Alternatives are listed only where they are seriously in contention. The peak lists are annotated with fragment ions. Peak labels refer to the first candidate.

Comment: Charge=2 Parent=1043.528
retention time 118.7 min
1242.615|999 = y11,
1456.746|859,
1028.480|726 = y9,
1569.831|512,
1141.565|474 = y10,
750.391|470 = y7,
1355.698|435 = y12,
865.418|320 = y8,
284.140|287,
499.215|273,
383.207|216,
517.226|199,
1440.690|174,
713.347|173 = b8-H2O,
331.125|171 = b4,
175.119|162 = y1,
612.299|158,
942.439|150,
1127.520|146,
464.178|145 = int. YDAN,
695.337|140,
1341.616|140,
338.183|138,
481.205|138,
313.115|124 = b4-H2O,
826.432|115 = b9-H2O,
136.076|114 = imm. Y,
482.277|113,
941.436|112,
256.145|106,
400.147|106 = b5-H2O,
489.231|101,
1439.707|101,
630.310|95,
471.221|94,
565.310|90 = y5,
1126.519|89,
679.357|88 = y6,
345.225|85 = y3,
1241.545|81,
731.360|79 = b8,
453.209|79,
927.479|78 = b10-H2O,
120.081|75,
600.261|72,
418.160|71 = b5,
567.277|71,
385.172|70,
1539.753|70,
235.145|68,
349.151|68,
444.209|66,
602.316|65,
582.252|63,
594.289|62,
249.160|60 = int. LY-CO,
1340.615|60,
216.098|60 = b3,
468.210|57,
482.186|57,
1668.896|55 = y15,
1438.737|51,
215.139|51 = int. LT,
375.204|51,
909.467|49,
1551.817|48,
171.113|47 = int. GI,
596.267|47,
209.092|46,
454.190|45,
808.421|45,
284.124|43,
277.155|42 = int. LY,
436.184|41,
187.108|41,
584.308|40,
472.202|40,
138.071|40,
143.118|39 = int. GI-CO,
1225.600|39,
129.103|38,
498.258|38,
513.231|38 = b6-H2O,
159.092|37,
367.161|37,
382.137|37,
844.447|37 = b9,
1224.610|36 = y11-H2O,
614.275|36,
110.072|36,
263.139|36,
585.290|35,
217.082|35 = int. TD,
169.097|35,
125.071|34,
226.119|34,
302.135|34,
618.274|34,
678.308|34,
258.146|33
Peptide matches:
1) GGTDSIISLTLYDANGYGIR, 60%
2) GGTDSISILTLYDANGYGIR, 35%
Neutral mass: 2085.041 Da

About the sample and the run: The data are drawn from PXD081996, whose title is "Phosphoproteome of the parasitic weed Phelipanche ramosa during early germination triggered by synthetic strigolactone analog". Recorded for this sample: organism: Phelipanche ramosa; material: seeds. Proteins were subjected to digestion with trypsin. Spectra were acquired by HCD fragmentation; the instrument was Orbitrap Exploris 240.